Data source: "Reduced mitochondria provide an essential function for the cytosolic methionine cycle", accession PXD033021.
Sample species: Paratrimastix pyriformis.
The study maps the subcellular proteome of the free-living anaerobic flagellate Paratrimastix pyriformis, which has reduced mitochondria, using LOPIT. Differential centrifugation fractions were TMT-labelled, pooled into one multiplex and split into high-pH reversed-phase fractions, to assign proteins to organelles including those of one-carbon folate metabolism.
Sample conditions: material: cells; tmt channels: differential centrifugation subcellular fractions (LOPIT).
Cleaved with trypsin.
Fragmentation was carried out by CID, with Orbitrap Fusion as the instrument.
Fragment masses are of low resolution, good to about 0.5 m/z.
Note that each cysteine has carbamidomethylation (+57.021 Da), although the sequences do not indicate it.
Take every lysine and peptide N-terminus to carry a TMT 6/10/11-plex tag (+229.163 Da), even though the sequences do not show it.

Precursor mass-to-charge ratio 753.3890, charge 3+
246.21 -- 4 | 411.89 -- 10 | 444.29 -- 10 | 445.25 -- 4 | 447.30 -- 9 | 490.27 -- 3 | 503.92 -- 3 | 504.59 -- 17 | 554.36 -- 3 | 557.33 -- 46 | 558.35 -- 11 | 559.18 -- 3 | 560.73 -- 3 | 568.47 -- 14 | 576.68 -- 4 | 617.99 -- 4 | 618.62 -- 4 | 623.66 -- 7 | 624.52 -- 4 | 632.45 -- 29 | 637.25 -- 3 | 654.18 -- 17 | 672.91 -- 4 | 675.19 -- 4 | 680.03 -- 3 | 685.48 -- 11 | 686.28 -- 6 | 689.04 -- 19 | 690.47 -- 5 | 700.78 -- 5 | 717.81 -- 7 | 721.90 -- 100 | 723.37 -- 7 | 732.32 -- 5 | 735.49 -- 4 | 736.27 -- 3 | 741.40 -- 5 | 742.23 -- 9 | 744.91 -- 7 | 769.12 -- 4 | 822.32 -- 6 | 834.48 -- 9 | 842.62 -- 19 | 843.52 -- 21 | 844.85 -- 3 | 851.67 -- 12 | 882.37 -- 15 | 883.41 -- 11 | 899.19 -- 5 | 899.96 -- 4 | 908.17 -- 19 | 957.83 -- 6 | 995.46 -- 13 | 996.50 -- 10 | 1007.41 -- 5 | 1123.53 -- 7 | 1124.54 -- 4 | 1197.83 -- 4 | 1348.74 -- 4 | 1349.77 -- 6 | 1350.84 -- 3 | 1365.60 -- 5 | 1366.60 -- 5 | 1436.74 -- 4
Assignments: 246.21 is y2 +AR | 444.29 is y4 +VV | 882.37 is y7 +CYD | 995.46 is y8 +L | 1123.53 is y9 +Q | 1365.60 is y11 +NQ | 1436.74 is y12 +A | 851.67 is y14++ +QH | 557.33 is b3 +VLD | 685.48 is b4 +Q | 822.32 is b5 +H | 411.89 is b5++ | 447.30 is b6++ +A | 504.59 is b7++ +N | 568.47 is b8++ +Q | 632.45 is b9++ +Q | 689.04 is b10++ +L | 769.12 is b11++ +C | 908.17 is b13++ +YD | 842.62 is y14-H2O++ | 445.25 is y4 isotope | 558.35 is b3 isotope | 883.41 is y7 isotope | 996.50 is y8 isotope | 1124.54 is y9 isotope | 1366.60 is y11 isotope
Peptide call: VLDQHANQQLCYDVVAR
ID confidence: almost certain
Formula: C94[13C]4H157N28[15N]O30S
Precursor error: -1.1 ppm
Bonds covered: 11 of 16
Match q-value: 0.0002
From protein: Kinesin-like protein (PAPYR_8701, A0ABQ8UFJ9)
Taxon: Paratrimastix pyriformis
Observed mass: 2257.145 Da